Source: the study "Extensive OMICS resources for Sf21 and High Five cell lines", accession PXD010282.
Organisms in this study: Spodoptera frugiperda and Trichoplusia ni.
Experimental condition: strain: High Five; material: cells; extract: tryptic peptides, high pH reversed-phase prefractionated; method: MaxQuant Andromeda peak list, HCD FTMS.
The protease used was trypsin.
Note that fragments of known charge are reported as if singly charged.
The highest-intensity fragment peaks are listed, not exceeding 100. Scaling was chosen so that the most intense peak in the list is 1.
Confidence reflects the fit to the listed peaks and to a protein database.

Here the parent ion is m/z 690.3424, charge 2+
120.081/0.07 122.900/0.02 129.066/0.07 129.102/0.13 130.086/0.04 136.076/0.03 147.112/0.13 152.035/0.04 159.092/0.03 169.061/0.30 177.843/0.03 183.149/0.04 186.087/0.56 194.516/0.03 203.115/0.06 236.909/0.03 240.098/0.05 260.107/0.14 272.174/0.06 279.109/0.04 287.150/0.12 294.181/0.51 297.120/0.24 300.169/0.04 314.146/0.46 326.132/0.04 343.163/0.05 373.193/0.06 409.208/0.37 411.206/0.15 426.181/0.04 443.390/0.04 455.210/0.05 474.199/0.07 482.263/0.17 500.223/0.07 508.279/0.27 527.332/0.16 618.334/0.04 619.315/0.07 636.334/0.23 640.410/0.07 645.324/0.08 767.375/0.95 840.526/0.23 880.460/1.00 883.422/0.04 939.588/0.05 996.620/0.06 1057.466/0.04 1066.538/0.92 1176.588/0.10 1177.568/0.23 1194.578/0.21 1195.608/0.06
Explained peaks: y1+ at 147.112 | y2+ at 294.181 | y3+ at 409.208 | y4+ at 508.279 | y5+ at 636.334 | y6+ at 767.375 | y7+ at 880.460 | y8+ at 1066.538 | b2+ at 186.087 | b3+ at 314.146 | b4+ at 500.223 | y1-H2O+ at 129.102 | y1-NH3+ at 130.086 | y9-H2O+ at 1176.588 | y9-NH3+ at 1177.568 | b2-NH3+ at 169.061 | b3-NH3+ at 297.120 | int. MQ at 260.107 | int. WL-CO at 272.174 | int. WL at 300.169 | int. QVD at 343.163 | int. LMQ at 373.193 | int. MQVD at 474.199 | imm. F at 120.081 | imm. W at 159.092
First choice: GQQWLMQVDFK
Probability correct: 0.99
PTMs: none
Elemental formula: C63H94N16O17S
Calculated mass: 1378.6704 Da
Intensity explained: 77%
Backbone bonds with an ion: 9 of 10
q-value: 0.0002
Observed mass: 1378.670 Da